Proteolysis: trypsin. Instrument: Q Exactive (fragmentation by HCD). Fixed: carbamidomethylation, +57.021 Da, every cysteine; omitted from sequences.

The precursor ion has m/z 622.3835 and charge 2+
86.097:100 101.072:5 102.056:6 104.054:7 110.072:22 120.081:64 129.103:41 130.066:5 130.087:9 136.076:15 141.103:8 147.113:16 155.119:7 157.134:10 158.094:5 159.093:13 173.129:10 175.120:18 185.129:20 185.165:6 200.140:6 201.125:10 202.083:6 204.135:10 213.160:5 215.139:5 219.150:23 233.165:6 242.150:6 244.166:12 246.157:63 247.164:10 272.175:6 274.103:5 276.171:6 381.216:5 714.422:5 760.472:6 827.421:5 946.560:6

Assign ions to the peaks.
147.113: y1+ +K
244.166: y2+ +P
760.472: y7+
946.560: y8+ +W
185.129: b2+ +IA
129.103: y1-H2O+
130.087: y1-NH3+
157.134: a2+
242.150: internal-GLA
276.171: internal-FK
86.097: immonium L/I
120.081: immonium F
159.093: immonium W

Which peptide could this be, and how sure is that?
IAIWGLAFKPK
Confidence: 98%

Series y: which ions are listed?
y1, y2, y7 and y8.

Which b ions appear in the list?
b2.